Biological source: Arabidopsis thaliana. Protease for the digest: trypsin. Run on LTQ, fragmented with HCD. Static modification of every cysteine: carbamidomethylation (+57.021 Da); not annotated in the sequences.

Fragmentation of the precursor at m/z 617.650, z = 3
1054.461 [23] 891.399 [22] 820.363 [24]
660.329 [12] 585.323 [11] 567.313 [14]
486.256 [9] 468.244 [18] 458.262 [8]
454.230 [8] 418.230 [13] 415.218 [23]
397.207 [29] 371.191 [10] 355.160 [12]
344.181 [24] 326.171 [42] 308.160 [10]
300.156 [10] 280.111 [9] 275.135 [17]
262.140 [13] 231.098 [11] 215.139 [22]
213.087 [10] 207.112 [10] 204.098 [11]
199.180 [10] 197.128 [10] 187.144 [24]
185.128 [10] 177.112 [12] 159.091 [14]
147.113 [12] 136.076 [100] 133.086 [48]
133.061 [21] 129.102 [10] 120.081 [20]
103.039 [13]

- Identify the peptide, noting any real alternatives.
  LTLADALVYACNQGVDK (near certain)

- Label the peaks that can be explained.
  147.113 → y1 +K
262.140 → y2 +D
418.230 → y4 +GV
660.329 → y6 +NQ
820.363 → y7 +C
891.399 → y8 +A
1054.461 → y9 +Y
215.139 → b2 +LT
585.323 → b6
129.102 → y1-H2O
344.181 → y3-NH3
197.128 → b2-H2O
567.313 → b6-H2O
187.144 → a2
185.128 → internal LA
300.156 → internal LAD
371.191 → internal LADA
136.076 → imm. Y